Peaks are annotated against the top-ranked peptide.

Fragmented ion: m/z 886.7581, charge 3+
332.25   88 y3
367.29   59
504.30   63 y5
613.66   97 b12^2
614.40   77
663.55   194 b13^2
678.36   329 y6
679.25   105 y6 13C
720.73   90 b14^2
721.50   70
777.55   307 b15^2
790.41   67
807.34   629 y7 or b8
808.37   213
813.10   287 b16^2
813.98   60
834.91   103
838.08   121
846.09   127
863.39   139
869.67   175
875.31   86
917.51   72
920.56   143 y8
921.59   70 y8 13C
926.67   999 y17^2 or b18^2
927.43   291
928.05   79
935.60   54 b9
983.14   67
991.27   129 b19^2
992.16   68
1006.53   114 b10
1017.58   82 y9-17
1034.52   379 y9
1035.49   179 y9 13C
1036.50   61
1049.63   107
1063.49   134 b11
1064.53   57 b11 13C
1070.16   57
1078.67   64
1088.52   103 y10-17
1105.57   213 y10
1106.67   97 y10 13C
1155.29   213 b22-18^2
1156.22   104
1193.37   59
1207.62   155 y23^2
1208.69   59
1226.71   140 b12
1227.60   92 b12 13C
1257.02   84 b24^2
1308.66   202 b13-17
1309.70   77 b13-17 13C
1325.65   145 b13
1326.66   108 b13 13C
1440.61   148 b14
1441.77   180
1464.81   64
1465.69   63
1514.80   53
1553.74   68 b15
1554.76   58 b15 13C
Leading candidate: FPGFDAATQAGYVDIANIEC(+71.04)TAGQK
Confidence: fairly high
Close rivals: none
Elemental formula: C117H176N30O39S
Taxon: Mycobacterium tuberculosis

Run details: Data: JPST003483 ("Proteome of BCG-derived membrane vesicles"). Material from Mycobacterium tuberculosis variant bovis BCG was analysed. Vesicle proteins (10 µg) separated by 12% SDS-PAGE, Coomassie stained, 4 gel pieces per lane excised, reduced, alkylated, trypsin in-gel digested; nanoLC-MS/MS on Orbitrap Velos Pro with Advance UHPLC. Sample details: strain: BCG; material: membrane vesicles; extract: SDS-PAGE in-gel tryptic digest. The peptides result from digestion with trypsin. The data come from LTQ Orbitrap Velos Pro. Low-resolution MS/MS; allow 0.5 m/z on fragment masses.